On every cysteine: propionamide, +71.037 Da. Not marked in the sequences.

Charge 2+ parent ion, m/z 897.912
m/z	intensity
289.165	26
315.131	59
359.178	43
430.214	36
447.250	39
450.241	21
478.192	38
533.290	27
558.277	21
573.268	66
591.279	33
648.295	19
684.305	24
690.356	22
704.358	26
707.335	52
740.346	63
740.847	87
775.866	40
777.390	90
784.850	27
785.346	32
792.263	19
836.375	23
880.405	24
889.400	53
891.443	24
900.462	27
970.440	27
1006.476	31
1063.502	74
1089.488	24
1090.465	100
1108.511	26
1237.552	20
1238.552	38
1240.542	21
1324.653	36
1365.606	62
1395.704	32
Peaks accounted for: [(289.165, "y(2)"), (533.290, "y(4)"), (707.335, "y(5)"), (836.375, "y(6)"), (1006.476, "y(8)"), (1063.502, "y(9)"), (1237.552, "y(10)"), (1365.606, "y(11)"), (359.178, "b(4)"), (430.214, "b(5)"), (558.277, "b(6)"), (889.400, "precursor-NH3^2")]
Ranking:
- AGVMAQCGGLECMLNR: confident
Modified residues: only the fixed ones; Elemental formula: C71H123N23O23S4; Theoretical neutral mass: 1793.8045 Da; Source protein: E3 ubiquitin-protein ligase UBR4 (UBR4, Q5T4S7); Observed mass: 1793.809 Da; Cleavage: one end was not made by the enzyme; Residues the ladder does not order: A1-M4, G9-L10, M13-L14, N15-R16

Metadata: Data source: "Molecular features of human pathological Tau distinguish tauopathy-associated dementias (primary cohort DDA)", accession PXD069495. The sample under study is from Homo sapiens. Sample details: material: cerebral cortex; clinical group: Alzheimer disease; extract: sarkosyl-insoluble fraction. Digest: trypsin. MS used: timsTOF Pro.